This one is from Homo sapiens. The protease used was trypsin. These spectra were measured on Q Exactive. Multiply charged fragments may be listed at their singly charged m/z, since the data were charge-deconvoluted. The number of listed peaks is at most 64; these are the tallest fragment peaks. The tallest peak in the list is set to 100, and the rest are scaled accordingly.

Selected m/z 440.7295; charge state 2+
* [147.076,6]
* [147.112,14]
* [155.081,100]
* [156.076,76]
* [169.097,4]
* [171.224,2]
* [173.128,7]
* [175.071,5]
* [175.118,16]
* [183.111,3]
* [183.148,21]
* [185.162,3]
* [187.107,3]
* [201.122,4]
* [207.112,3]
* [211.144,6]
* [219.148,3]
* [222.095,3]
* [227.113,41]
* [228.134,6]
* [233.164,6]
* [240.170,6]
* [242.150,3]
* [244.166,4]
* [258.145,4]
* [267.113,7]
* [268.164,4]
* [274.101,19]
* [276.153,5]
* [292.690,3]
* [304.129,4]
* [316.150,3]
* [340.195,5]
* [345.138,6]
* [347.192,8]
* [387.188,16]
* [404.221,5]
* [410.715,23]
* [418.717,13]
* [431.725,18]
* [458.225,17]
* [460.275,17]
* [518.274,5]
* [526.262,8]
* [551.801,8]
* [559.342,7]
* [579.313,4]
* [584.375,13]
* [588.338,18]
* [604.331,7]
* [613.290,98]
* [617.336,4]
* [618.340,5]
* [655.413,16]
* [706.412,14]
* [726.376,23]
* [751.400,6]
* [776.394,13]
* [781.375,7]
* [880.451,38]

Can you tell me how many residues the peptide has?
Number of residues: 9.

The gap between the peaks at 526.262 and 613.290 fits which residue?
The spacing comes out at 87.028. That corresponds to serine (S), residue mass 87.032.

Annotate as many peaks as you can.
155.081: b2
156.076: y1
173.128: int IS-CO
183.111: int IS-H2O
183.148: int PI-CO
201.122: int IS
211.144: int PI
227.113: y2
240.170: a3
268.164: b3
274.101: int SDA
316.150: int ISD
340.195: y3
387.188: int ISDA
431.725: precursor-H2O(2+)
526.262: y5
613.290: y6
726.376: y7
880.451: precursor

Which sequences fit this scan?
GPISDALAH (0.99)

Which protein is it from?
Activity-dependent neuroprotector homeobox protein (ADNP, Q9H2P0), residues 633 to 641.

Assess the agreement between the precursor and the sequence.
m/z (calc) = 440.7298; error = -0.7 ppm.

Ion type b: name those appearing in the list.
b2 and b3.